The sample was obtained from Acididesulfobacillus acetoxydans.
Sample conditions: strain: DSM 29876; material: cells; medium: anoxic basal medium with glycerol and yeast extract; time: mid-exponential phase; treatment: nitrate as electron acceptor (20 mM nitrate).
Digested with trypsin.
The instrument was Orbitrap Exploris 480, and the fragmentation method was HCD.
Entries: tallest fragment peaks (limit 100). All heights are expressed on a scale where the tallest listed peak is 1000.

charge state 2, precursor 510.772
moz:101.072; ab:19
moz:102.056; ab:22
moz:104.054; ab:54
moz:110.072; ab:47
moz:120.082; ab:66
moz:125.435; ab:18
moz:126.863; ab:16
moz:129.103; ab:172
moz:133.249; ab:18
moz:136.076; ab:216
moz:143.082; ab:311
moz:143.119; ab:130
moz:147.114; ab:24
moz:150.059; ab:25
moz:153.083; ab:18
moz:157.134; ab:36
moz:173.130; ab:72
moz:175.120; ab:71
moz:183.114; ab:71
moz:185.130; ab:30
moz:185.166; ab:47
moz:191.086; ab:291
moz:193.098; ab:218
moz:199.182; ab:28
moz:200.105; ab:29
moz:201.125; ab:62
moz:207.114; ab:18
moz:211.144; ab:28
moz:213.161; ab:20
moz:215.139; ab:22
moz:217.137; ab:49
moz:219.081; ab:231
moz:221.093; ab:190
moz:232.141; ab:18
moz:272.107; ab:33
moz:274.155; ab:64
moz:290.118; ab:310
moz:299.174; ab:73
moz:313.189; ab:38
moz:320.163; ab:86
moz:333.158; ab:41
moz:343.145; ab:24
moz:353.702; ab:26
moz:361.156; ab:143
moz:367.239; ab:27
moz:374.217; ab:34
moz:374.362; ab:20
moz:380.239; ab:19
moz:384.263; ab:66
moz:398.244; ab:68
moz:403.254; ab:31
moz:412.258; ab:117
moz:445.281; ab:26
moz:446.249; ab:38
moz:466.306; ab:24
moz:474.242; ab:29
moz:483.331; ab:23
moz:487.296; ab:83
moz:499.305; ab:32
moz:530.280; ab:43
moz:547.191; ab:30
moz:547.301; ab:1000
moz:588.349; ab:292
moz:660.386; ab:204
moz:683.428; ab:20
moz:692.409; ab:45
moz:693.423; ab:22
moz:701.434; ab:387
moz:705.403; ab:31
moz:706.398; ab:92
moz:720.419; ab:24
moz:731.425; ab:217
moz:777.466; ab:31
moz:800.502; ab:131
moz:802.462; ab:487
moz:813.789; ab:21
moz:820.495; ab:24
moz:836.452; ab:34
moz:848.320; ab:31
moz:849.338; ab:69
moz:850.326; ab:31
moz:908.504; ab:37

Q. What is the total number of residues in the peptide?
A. Residues: 10.

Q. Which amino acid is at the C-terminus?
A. R, that is, arginine.

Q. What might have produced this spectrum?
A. SMAALPFAGR
Confidence: high, 99%

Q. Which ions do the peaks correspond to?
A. y1 at 175.12, y2 at 232.14, y5 at 547.30, y5^2 at 274.16, y6 at 660.39, y7 at 731.43, y8 at 802.46, b2 at 219.08, b3 at 290.12, b4 at 361.16, b5 at 474.24, y5-NH3 at 530.28, b3-H2O at 272.11, b4-H2O at 343.15, a2 at 191.09, a4 at 333.16, a5 at 446.25, int AA at 143.08, int AL-CO at 157.13, int AL at 185.13, int LP at 211.14, imm M at 104.05, imm F at 120.08
Further peaks fit a co-eluting peptide: GYVLTLQAR (2+, m/z 510.80): b2 at 221.09, b3 at 320.16, y3 at 374.22, y5 at 588.35, y6 at 701.43, y7 at 800.50